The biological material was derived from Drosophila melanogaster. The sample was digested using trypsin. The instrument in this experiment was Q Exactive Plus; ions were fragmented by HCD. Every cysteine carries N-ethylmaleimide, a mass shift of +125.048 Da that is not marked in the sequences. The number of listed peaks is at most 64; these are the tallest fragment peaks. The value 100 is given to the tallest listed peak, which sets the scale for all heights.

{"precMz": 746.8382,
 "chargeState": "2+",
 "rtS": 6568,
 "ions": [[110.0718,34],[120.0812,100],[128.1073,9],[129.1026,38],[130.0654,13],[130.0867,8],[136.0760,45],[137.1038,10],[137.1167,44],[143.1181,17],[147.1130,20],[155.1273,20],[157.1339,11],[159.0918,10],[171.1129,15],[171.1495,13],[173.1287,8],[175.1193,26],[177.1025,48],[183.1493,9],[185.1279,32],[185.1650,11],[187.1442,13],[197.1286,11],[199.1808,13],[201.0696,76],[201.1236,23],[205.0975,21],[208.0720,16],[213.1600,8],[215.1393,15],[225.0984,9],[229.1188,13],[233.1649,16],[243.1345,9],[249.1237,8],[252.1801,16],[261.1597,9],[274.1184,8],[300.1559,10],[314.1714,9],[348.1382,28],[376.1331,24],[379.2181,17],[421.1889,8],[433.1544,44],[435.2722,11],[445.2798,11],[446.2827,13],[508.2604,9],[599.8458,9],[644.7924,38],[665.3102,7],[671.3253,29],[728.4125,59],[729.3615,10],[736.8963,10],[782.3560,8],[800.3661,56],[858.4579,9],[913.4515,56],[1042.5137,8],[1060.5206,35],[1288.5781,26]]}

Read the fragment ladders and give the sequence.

Precursor at m/z 746.8382 and 2+, hence neutral mass 1491.662 Da.

Reading from the C-terminal end, the y series starts at water plus a proton (19.018):
y1 155.1273: +136.1095 = K(+8.01)
y3 379.2181: +224.0908 = perhaps H + S (order unknown)
y4 508.2604: +129.0423 = E
y5 671.3253: +163.0649 = Y
y6 800.3661: +129.0408 = E
y7 913.4515: +113.0854 = L/I
y8 1060.5206: +147.0691 = F
y9 1288.5781: +228.0575 = C(+125.05)
Last y ion to whole peptide (MH+): 204.09 = perhaps F + G (order unknown)

Stepping through the b ions from the N-terminus, beginning from a proton (1.007):
b2 205.0975: +204.0902 = perhaps F + G (order unknown)
b3 433.1544: +228.0569 = C(+125.05)

What the steps support is <204.0902>CFLEYE<224.0908>K(+8.01); they leave the rest open. L = Leu or Ile.

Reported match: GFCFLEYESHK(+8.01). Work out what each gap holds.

- GF: calculated 204.090, observed 204.0902
- SH: calculated 224.091, observed 224.0908
Whole peptide: calculated 1491.658 Da, measured 1491.662.

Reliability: 0.99
Peak assignments: 155.1273 y1 +K(+8.01) | 379.2181 y3 +SH | 508.2604 y4 +E | 671.3253 y5 +Y | 800.3661 y6 +E | 913.4515 y7 +L | 1060.5206 y8 +F | 1288.5781 y9 +C | 644.7924 y9^2 | 205.0975 b2 +GF | 433.1544 b3 +C | 137.1167 y1-18 | 782.3560 y6-18 | 1042.5137 y8-18 | 177.1025 a2 | 215.1393 internal LE-28 | 225.0984 internal SH | 233.1649 internal FL-28 | 243.1345 internal LE | 261.1597 internal FL | 348.1382 internal FC-28 | 376.1331 internal FC | 110.0718 imm. H | 120.0812 imm. F | 136.0760 imm. Y